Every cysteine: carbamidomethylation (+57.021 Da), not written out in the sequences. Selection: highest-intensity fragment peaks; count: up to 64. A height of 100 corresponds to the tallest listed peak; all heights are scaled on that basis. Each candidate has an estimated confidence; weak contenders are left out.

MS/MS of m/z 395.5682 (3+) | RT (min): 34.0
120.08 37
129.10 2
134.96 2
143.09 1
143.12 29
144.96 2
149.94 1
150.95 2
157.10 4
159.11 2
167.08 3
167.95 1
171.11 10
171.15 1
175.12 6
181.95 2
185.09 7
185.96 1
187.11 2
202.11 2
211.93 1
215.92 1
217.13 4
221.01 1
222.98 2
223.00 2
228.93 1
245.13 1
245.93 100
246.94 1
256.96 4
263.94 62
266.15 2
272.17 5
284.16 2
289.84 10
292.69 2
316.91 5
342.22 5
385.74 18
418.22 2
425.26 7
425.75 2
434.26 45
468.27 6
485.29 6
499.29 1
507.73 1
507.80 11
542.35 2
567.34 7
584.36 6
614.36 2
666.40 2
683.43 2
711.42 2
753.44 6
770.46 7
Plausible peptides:
- AVFPSVVGRPR (0.99)
Mods: none | Formula: C54H89N17O13 | Calculated mass: 1183.6826 Da | Mass error: +0.2 ppm | Matched intensity: 55% | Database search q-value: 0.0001 | Precursor neutral mass: 1183.683 Da | Stretches of unproven order: A1-V2, G8-R9
Matched peaks: immonium F 120.08 | int VG-CO 129.10 | a2 143.12 | int VG 157.10 | int SV-CO 159.11 | int PS-H2O 167.08 | b2 171.11 | y1 175.12 | int PS 185.09 | int SV 187.11 | int FP-CO 217.13 | int FP 245.13 | int PSV-H2O 266.15 | y2 272.17 | int PSV 284.16 | y8+++ 289.84 | y5++ 292.69 | y6++ 342.22 | y7++ 385.74 | y8-H2O++ 425.26 | y8-NH3++ 425.75 | y8++ 434.26 | y4-NH3 468.27 | y4 485.29 | y9++ 507.80 | y5-NH3 567.34 | y5 584.36 | y6-NH3 666.40 | y6 683.43 | y7-NH3 753.44 | y7 770.46

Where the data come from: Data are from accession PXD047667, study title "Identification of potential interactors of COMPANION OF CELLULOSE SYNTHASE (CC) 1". Taxonomy: Arabidopsis thaliana. Peptides were produced with trypsin as the protease. Mass spectrometer Q Exactive HF, fragmentation HCD.